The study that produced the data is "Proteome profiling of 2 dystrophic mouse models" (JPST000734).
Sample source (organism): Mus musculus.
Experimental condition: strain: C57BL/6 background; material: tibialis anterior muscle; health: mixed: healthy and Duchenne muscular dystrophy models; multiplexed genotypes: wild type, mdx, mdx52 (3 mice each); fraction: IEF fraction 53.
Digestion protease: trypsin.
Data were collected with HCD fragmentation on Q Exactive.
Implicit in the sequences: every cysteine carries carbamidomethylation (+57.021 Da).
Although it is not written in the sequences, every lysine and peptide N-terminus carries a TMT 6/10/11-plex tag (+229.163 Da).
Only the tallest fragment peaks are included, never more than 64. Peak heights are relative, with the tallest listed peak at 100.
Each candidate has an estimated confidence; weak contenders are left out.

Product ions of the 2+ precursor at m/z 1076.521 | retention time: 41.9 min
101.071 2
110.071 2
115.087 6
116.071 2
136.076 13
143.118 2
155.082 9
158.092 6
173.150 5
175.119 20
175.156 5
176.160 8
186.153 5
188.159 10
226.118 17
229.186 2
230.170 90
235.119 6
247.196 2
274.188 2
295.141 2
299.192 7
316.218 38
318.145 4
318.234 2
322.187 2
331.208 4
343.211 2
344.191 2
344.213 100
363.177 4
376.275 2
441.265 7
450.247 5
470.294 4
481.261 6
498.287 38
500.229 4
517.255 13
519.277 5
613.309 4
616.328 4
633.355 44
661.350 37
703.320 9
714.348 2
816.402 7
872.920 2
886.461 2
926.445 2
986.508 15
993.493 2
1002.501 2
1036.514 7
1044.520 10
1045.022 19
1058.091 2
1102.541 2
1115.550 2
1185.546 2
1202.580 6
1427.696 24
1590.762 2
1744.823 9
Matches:
1. NPGYPQSEGLLGECM[Oxidation]VR 0.99
Molecular formula: C88[13C]4H147N24[15N]O30S2; Cleavages seen: 9 of 16; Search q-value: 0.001; Protein's organism: Mus musculus; Precursor neutral mass: 2151.027 Da
Explained peaks: 101.071 imm(Q), 136.076 imm(Y), 155.082 int PG, 158.092 y1-17, 175.119 y1, 226.118 int PQ, 230.170 tag ion, 274.188 y2, 316.218 a1, 318.145 int PGY, 344.213 b1, 441.265 b2, 470.294 a3, 481.261 b3-17, 498.287 b3, 517.255 y4-64, 633.355 a4, 661.350 b4, 703.320 y6-64, 816.402 y7-64, 886.461 b6, 986.508 y9-64, 993.493 y8, 1044.520 precursor-64^2+, 1045.022 precursor-64^2+ 13C, 1102.541 b8, 1115.550 y10-64, 1202.580 y11-64, 1427.696 y13-64, 1590.762 y14-64, 1744.823 y16-64